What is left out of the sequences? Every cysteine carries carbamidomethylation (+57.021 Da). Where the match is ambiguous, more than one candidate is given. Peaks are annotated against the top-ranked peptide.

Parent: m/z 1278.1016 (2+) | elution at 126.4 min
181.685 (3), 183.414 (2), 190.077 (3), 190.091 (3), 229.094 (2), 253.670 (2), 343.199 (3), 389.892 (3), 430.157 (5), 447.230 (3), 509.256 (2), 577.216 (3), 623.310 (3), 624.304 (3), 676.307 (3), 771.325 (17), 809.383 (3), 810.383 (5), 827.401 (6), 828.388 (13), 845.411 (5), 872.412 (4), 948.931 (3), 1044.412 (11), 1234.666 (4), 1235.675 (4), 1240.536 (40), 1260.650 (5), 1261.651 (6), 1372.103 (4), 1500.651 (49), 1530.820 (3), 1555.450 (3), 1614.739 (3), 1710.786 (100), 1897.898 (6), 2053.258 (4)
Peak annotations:
m/z 771.325: y5
m/z 1044.412: y8
m/z 1240.536: y10
m/z 1500.651: y12
m/z 1710.786: y14
m/z 948.931: y15(2+)
m/z 343.199: b4
m/z 845.411: b8
m/z 827.401: b8-H2O
m/z 828.388: b8-NH3
Top candidate: GTIATTNWPLPYPVTGDSCYWR
Estimated probability: 90%
Mods: only the fixed ones | Bonds covered: 7 of 21 | Measured neutral mass: 2554.189 Da | Order taken from the database: G1-A4, T5-N7, P9-L10, P11-Y12, P13-V14, T15-D17, S18-R22

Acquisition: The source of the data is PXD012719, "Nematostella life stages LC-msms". The biological source of the sample is Nematostella vectensis. The sample was digested using trypsin. Fragmentation was carried out by HCD, with Q Exactive as the instrument.